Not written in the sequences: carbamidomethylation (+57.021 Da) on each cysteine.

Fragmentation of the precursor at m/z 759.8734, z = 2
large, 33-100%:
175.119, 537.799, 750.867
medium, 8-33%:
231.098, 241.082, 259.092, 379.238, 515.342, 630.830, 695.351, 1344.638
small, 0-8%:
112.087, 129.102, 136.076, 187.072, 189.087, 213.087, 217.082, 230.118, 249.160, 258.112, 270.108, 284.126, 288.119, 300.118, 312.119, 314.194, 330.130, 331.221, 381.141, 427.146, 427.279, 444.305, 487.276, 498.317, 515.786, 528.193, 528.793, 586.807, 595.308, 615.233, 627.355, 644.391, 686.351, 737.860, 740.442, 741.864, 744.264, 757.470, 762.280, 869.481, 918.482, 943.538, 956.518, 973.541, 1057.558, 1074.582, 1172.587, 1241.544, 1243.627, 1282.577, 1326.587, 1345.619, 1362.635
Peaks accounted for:
175.119: y1 +R
331.221: y2 +R
444.305: y3 +I
515.342: y4 +A
644.391: y5 +E
757.470: y6 +L
379.238: y6(2+)
973.541: y8 +SE
487.276: y8(2+)
1074.582: y9 +T
537.799: y9(2+)
595.308: y10(2+) +D
630.830: y11(2+) +A
695.351: y12(2+) +E
259.092: b2 +EE
330.130: b3 +A
762.280: b7
1344.638: b12
314.194: y2-17
427.279: y3-17
498.317: y4-17
627.355: y5-17
740.442: y6-17
869.481: y7-17
956.518: y8-17
1057.558: y9-17
528.793: y9-18(2+)
1172.587: y10-17
1243.627: y11-17
686.351: y12-18(2+)
241.082: b2-18
312.119: b3-18
427.146: b4-18
528.193: b5-18
615.233: b6-18
744.264: b7-18
231.098: a2
750.867: precursor-18(2+)
187.072: internal-AD
189.087: internal-TS
217.082: internal-DT
270.108: internal-ADT-18
288.119: internal-ADT
112.087: Imm-R-17
Rank 1: EEADTSELEAIRR, 99%
Modified residues: none
Intensity explained: 90%
Bonds covered: 11 of 12
Protein match: Outer membrane efflux protein (MXAN_4176, Q1D4S2)
Residues the ladder does not order: S6-E7

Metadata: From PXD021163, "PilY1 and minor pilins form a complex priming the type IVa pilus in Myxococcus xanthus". Sample organism: Myxococcus xanthus DK 1622. Experimental condition: strain: DK1622 derivative. Cleaved with trypsin. Mass spectrometer used: Q Exactive.